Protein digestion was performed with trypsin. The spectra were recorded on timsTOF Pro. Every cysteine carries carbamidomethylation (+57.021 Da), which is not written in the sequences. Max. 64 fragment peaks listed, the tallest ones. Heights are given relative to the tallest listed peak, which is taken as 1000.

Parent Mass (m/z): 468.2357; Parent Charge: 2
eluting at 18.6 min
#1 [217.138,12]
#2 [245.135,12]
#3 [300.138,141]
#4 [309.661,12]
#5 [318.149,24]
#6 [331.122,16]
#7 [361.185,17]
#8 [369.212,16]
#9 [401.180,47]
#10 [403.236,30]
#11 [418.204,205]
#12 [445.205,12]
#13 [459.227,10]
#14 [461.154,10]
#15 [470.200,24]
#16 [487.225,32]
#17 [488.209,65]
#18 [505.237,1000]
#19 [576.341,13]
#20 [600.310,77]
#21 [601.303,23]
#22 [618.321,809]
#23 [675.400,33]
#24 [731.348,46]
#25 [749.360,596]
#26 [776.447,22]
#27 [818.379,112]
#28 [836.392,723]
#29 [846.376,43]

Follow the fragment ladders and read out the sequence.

The uncharged mass of the precursor at m/z 468.2357 (2+) is 934.457 Da.

Stepping through the y ions from the C-terminus, beginning from water plus a proton (19.018):
y ion 361.185: +342.167 = a mass that would fit R + W
y ion 418.204: +57.019 = G
y ion 505.237: +87.033 = S
y ion 618.321: +113.084 = L/I
y ion 749.360: +131.039 = M
y ion 836.392: +87.032 = S
From: last y ion; to: whole peptide (MH+); difference: 99.07 = V

So far the sequence reads VSMLSG[342.167], with masses in place of the unread parts. I and L are not distinguished.

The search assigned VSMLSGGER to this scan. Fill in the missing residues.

342.167: GER, 342.165 by calculation
Total: 934.454 Da calculated, 934.457 Da from the precursor.

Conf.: near certain, 99%
Peak identities: 300.14 = b3-H2O; 309.66 = y6++; 318.15 = b3; 331.12 = SGGE internal; 361.19 = y3; 401.18 = y4-NH3; 418.20 = y4; 459.23 = precursor-H2O++; 487.23 = y5-H2O; 488.21 = y5-NH3; 505.24 = y5; 600.31 = y6-H2O; 618.32 = y6; 731.35 = y7-H2O; 749.36 = y7; 818.38 = y8-H2O; 836.39 = y8